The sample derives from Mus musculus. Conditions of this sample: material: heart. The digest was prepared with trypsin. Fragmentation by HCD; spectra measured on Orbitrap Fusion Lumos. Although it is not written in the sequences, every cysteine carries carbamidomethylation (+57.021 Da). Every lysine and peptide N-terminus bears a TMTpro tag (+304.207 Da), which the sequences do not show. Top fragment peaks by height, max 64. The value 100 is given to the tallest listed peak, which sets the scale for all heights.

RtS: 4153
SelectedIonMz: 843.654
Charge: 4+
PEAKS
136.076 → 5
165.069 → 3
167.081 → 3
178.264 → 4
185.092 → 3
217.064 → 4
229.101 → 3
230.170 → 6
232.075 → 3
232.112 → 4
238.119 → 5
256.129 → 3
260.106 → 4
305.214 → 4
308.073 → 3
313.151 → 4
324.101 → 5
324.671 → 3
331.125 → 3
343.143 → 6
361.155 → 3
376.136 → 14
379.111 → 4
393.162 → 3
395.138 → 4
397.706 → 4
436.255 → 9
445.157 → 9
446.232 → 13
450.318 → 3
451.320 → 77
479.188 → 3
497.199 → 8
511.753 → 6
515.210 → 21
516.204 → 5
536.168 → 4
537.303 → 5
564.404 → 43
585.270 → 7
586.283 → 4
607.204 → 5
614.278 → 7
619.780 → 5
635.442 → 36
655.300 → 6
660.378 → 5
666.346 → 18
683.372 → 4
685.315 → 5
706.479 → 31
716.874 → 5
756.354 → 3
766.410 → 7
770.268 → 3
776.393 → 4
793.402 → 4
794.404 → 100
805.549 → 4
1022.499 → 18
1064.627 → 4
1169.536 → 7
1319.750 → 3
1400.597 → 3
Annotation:
y1 +K 451.32
y2 +I 564.40
y3 +A 635.44
y4 +A 706.48
y5 +V 805.55
y8 +GSD 1064.63
y11 +PSA 1319.75
y11++ 660.38
b1 +M 436.26
b2 +T 537.30
b3 +E 666.35
b4 +Q 794.40
b6 +PM 1022.50
b7 +M(+15.99) 1169.54
b9 +CA 1400.60
b4-H2O 776.39
a4 766.41
PS-H2O internal 167.08
PS internal 185.09
PM internal 229.10
CA internal 232.08
CV-CO internal 232.11
PSA-H2O internal 238.12
PSA internal 256.13
CV internal 260.11
M(+15.99)C internal 308.07
PSAG internal 313.15
YC internal 324.10
AGSD internal 331.13
CVT-H2O internal 343.14
CVT internal 361.16
PMM(+15.99) internal 376.14
M(+15.99)CA internal 379.11
CAY internal 395.14
PSAGSD internal 515.21
PMM(+15.99)C internal 536.17
PMM(+15.99)CA internal 607.20
PMM(+15.99)CAY internal 770.27
imm. Y 136.08
intact tag 305.21
Peptide call: MTEQPMM(+15.99)CAYCVTEPSAGSDVAAIK
Conf.: 0.99
Modifications: oxidation on M7; Matched intensity: 80%; Backbone bonds with an ion: 14 of 24; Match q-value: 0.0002; Protein match: Medium-chain specific acyl-CoA dehydrogenase, mitochondrial (Acadm, P45952); Location: 149-173; Taxon: Mus musculus; Precursor neutral mass: 3370.587 Da; Residues whose order the peaks leave open: P5-M6, C8-A9, Y10-E14, P15-A17, G18-D20